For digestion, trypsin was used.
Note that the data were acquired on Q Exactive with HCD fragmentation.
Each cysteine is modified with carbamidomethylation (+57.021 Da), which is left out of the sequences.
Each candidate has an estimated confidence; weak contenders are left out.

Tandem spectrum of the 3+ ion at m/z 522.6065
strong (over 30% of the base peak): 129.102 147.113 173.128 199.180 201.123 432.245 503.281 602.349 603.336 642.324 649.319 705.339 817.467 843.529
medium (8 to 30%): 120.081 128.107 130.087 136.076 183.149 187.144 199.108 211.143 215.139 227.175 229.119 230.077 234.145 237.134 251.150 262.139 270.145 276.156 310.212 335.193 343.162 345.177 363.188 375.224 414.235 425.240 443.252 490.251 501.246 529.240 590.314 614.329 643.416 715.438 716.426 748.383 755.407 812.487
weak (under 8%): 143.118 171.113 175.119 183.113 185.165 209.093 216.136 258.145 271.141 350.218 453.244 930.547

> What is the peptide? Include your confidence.
KYLEDVLDNISEK (0.99)

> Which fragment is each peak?
y(1) (147.113), y(2) (276.156), y(3) (363.188), y(5) (590.314), y(6) (705.339), b(5) (649.319), b(6) (748.383), y(1)-H2O (129.102), y(1)-NH3 (130.087), y(2)-H2O (258.145), y(3)-H2O (345.177), imm Y (136.076)
Probable second peptide in the scan: YEVHLIPLVAPTSK [z=3] - y(2) (234.145), y(3) (335.193), y(4) (432.245), y(5) (503.281), b(4) (529.240), y(6) (602.349), b(5) (642.324), y(7) (715.438), b(6) (755.407), y(8) (812.487)